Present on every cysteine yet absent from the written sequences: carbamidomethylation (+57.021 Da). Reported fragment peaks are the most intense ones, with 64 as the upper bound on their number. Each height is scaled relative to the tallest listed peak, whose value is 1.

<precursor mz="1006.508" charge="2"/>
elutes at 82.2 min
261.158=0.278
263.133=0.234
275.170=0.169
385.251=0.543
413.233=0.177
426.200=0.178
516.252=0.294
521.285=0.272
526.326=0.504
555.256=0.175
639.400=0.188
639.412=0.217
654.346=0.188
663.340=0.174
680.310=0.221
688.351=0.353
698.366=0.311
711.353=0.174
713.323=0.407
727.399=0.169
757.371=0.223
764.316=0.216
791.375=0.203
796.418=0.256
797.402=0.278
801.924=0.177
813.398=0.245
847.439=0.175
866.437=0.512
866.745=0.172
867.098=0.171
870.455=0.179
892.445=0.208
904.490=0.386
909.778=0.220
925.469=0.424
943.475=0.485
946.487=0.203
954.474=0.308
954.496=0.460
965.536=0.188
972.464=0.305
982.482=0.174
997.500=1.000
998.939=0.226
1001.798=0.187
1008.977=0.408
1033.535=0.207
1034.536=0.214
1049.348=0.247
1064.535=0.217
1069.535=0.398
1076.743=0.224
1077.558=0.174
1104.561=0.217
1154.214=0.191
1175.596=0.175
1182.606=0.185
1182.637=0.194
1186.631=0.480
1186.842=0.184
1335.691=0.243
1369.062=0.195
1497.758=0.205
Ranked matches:
#1 W[Oxidation]AQLSEVLSWQFSSVTK (prob. 35%)
Precursor neutral mass: 2011.001 Da
Fragment assignments: 521.29 y5, 796.42 y7, 982.48 y8, 1069.54 y9, 1182.61 y10, 1497.76 y13, 943.48 b8, 797.40 y14-17^2, 713.32 b6-18, 925.47 b8-18, 997.50 p-18^2

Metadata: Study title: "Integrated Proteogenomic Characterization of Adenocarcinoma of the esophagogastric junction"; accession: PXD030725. Organism: Homo sapiens. The sample: material: esophagogastric junction tissue. Digestion was done with trypsin. Instrument of acquisition: autoflex.